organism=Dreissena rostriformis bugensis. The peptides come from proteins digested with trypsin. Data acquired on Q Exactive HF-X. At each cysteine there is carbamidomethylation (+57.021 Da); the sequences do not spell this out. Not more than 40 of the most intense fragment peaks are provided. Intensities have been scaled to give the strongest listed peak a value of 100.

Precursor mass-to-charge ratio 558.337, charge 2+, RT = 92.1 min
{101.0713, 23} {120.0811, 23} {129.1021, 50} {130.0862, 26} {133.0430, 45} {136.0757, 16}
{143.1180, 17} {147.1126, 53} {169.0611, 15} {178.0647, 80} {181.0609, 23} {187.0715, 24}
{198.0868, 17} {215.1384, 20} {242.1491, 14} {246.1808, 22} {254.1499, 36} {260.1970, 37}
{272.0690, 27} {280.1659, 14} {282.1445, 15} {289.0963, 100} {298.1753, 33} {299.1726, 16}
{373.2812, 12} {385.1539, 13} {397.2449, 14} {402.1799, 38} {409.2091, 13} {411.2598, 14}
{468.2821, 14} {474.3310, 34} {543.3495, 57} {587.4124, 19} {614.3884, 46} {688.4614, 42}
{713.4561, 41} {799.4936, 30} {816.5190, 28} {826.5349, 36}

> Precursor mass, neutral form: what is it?
Neutral mass = 2 × (m/z − 1.00728) = 1114.659 Da.

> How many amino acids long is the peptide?
It has 10 residues.

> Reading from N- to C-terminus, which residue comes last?
It is lysine (K).

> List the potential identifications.
#1 EGIQTITILK, probability 0.99

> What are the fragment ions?
ion	m/z
y1	147.11
y2	260.20
y3	373.28
y4	474.33
y5	587.41
y6	688.46
y7	816.52
b2	187.07
y1-H2O	129.10
y1-NH3	130.09
y7-NH3	799.49
b2-H2O	169.06
b3-H2O	282.14
int. GIQ	299.17
immonium Q	101.07

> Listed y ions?
y1, y2, y3, y4, y5, y6 and y7.